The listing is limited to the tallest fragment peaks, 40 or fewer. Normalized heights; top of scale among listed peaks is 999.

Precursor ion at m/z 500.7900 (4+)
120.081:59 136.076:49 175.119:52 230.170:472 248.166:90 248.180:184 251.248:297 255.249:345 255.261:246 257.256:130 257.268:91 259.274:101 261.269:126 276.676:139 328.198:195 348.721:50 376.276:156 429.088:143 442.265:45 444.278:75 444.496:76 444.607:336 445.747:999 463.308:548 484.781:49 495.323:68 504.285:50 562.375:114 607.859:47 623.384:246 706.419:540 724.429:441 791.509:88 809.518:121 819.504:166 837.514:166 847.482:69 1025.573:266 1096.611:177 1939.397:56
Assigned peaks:
376.276 y1 +K[+229.1629]
463.308 y2 +S
562.375 y3 +V
495.323 b2 +K[+229.1629]H
248.166 b2(2+)
276.676 b3(2+) +G
623.384 b4 +A
724.429 b5 +T
837.514 b6 +I
484.781 b7(2+) +M
1025.573 b8 +G
1096.611 b9 +A
706.419 b5-H2O
819.504 b6-H2O
504.285 b8-H2O(2+)
809.518 a6
230.170 cleaved tag
Candidate sequences:
* K[+229.1629]HGATIMGAVGDAVSK[+229.1629]: near certain, 99%
Modified residues: a TMT 6/10/11-plex tag on K1 and a TMT 6/10/11-plex tag on K16; Chemical formula: C81[13C]8H152N22[15N]2O25S; Calculated mass: 1999.1290 Da; Bonds covered: 11 of 15; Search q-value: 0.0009; Residues the ladder does not order: K1-H2, V10-A13

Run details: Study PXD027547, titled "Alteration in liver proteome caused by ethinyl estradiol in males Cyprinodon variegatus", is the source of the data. This one is from Cyprinodon variegatus. Sample details: run type: fraction series; material: liver; sex: male; TMT mix: 5 ethinyl estradiol 100 ng/L pools and 5 solvent control (DMSO) pools; time: 7 days exposure. The enzyme used for digestion was trypsin. MS instrument: LTQ Orbitrap Elite.